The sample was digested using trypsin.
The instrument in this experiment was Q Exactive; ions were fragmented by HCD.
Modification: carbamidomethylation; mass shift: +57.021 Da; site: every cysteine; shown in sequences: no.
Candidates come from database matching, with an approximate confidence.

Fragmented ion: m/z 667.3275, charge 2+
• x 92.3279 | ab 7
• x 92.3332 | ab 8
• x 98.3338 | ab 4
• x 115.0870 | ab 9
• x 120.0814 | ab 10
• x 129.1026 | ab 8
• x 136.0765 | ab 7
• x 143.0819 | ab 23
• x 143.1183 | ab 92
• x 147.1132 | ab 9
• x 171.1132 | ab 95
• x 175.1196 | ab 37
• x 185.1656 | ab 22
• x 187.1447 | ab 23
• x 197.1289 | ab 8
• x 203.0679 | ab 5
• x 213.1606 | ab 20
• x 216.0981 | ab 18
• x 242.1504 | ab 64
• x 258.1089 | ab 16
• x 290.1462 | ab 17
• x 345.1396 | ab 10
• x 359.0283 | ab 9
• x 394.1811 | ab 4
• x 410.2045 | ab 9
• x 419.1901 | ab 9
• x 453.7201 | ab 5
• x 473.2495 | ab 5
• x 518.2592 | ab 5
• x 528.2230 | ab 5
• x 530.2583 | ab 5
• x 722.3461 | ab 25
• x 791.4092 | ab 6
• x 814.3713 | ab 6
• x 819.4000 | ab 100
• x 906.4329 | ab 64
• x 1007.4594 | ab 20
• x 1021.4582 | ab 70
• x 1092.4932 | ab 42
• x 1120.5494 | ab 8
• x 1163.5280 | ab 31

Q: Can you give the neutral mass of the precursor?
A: From (m/z − 1.00728) × 2 we get 1332.640 Da.

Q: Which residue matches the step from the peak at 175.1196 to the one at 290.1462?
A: The distance between the peaks is 115.0266, which fits the residue mass of aspartate (D), 115.0269.

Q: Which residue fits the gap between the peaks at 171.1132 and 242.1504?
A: Gap of 71.0372 observed, consistent with residue mass 71.0371 for alanine (A).

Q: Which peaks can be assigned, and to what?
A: 115.0870 is internal AA-CO | 120.0814 is imm. F | 143.0819 is internal AA | 143.1183 is a2 | 171.1132 is b2 | 175.1196 is y1 | 203.0679 is internal DS | 242.1504 is b3 | 258.1089 is internal AAD | 290.1462 is y2 | 345.1396 is internal AADS | 410.2045 is y7(2+) | 419.1901 is y3 | 453.7201 is y8(2+) | 518.2592 is y4 | 530.2583 is internal PGFVE | 722.3461 is y6 | 819.4000 is y7 | 906.4329 is y8 | 1021.4582 is y9 | 1092.4932 is y10 | 1163.5280 is y11

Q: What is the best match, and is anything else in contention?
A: AVAADSPGFVEDR
Reliability: 99%

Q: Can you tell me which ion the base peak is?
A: Identity of m/z 819.4000: y7 - the last 7 residues (PGFVEDR), charge 1+.

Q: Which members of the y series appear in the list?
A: y1, y2, y3, y4, y6, y7, y8, y9, y10 and y11.